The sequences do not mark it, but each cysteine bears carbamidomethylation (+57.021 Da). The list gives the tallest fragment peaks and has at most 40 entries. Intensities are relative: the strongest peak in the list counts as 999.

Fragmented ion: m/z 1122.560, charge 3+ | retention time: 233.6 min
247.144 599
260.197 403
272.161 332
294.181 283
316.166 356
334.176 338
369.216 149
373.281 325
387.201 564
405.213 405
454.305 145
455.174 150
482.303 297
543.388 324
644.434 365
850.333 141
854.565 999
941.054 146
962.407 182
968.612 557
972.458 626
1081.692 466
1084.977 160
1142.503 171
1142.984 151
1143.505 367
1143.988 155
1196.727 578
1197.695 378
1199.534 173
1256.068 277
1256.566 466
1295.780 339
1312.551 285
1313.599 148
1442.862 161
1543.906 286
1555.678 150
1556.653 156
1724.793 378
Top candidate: FVSAIEGMHPN(deam)QEDHETFVDINPLTGIILK (weak, 45%); or FVSAIEGMHPNQ(deam)EDHETFVDINPLTGIILK (weak, 40%); or FVSAIEGMHPNQEDHETFVDINPLTGIILK with an M+1 precursor (very weak, 10%)
Protein: Lysosome membrane protein 2 (SCARB2, Q14108) | Protein positions: 349-378 | Taxon: Homo sapiens | Precursor neutral mass: 3364.658 Da
Fragment ions for the first candidate:
- b2, 247.144
- y2, 260.197
- int SAI, 272.161
- b3-18, 316.166
- b3, 334.176
- y3, 373.281
- b4-18, 387.201
- b4, 405.213
- y5, 543.388
- y6, 644.434
- y8, 854.565
- b17^2, 962.407
- y9, 968.612
- b9, 972.458
- y10, 1081.692
- b20^2, 1142.984
- y11, 1196.727
- b21^2, 1199.534
- b22^2, 1256.566
- y12, 1295.780
- y13, 1442.862
- y14, 1543.906
- b14, 1556.653

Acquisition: The sample was taken from Homo sapiens. The sample: material: eutopic endometrial stromal cells; method: SILAC spike-in standard, Q Exactive LC-MS/MS. The peptides come from proteins digested with trypsin. The technique used to fragment the peptides was HCD.